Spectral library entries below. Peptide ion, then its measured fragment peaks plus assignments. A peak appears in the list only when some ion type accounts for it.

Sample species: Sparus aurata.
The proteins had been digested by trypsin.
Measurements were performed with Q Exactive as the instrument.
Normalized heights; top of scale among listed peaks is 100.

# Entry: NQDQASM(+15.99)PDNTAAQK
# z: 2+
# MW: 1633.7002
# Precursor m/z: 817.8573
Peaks
(129.101,7.0) [y1-H2O]
(147.112,10.8) [y1]
(226.081,30.1) [b2-NH3]
(243.107,39.3) [b2]
(244.091,12.5) [internal QD]
(257.158,6.4) [y2-H2O]
(258.144,8.6) [y2-NH3]
(275.170,5.8) [y2]
(315.128,6.3) [internal DQA]
(341.107,11.6) [b3-NH3]
(346.206,18.1) [y3]
(358.133,16.1) [b3]
(417.243,12.4) [y4]
(486.191,12.8) [b4]
(518.292,7.8) [y5]
(557.228,10.3) [b5]
(570.248,7.5) [internal PDNTAA]
(632.332,12.6) [y6]
(826.401,6.0) [y8-H2O]
(827.388,7.4) [y8-NH3]
(844.410,100.0) [y8]
(991.442,15.4) [y9]
(1014.479,12.6) [y10-CH4SO]
(1078.477,29.9) [y10]
(1085.517,13.0) [y11-CH4SO]
(1149.505,18.1) [y11]
(1277.575,7.6) [y12]
(1392.596,8.9) [y13]
(1393.602,11.4) [y13 M+1]
Match probability: 0.99